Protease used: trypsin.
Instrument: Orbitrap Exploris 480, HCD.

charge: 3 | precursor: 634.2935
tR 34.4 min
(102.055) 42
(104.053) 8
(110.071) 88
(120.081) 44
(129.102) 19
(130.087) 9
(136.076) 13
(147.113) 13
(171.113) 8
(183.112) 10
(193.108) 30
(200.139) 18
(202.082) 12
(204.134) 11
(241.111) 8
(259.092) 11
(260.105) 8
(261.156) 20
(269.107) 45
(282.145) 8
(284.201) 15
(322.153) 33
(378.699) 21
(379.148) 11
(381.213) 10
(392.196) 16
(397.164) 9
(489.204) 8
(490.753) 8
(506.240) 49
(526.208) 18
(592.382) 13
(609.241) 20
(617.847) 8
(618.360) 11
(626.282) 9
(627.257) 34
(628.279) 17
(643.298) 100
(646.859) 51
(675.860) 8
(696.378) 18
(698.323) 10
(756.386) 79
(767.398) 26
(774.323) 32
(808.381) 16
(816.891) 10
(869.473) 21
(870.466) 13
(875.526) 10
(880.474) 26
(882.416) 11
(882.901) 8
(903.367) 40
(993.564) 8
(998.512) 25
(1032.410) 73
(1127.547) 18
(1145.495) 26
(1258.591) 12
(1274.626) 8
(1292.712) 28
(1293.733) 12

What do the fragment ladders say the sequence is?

Precursor neutral mass is 1899.859 Da (m/z 634.2935, charge state 3+).

For the y series, read from the C-terminus and start from water plus a proton (19.018):
y1 147.113: +128.095 = K
y2 204.134: +57.021 = G
y3 261.156: +57.022 = G
y4 392.196: +131.040 = M
y5 506.240: +114.044 = N
y6 643.298: +137.058 = H
y7 756.386: +113.088 = L/I
y8 869.473: +113.087 = L/I
y9 998.512: +129.039 = E
y10 1127.547: +129.035 = E
y11 1274.626: +147.079 = F
Beyond the last y ion, up to the whole peptide (MH+): 626.24 = a gap of unknown composition

b series, reading in from the N-terminus, initial value a proton (1.007):
b2 269.107: +268.100 = a gap (could be H + M, in either order)
b3 397.164: +128.057 = Q
b4 526.208: +129.044 = E
b5 627.257: +101.049 = T
b6 774.323: +147.066 = F
b7 903.367: +129.044 = E
b8 1032.410: +129.043 = E
b9 1145.495: +113.085 = L/I
b10 1258.591: +113.096 = L/I

Sequence with mass gaps: <gap 268.100>QETFEELLHNMGGK. Any L could be I.

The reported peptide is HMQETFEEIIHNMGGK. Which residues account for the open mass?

HM weighs 268.099, for the gap of 268.100.
Total: 1899.861 Da calculated, 1899.859 Da from the precursor.

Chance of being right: 99%
What each peak is: 102.055: imm(E) | 104.053: imm(M) | 110.071: imm(H) | 120.081: imm(F) | 129.102: y1-H2O | 130.087: y1-NH3 | 147.113: y1 | 204.134: y2 | 241.111: a2 | 259.092: int EE | 260.105: int MQ | 261.156: y3 | 269.107: b2 | 322.153: y6^2 | 378.699: y7^2 | 392.196: y4 | 397.164: b3 | 490.753: y9-H2O^2 | 506.240: y5 | 526.208: b4 | 609.241: b5-H2O | 627.257: b5 | 643.298: y6 | 698.323: b11^2 | 756.386: y7 | 774.323: b6 | 808.381: y14-NH3^2 | 816.891: y14^2 | 869.473: y8 | 882.416: y15^2 | 903.367: b7 | 998.512: y9 | 1032.410: b8 | 1127.547: y10 | 1145.495: b9 | 1258.591: b10 | 1274.626: y11
Another precursor seems to contribute: QVAVLVPTTILAFQHHK [z=3] - 767.398: y6 | 880.474: y7 | 993.564: y8 | 1292.712: y11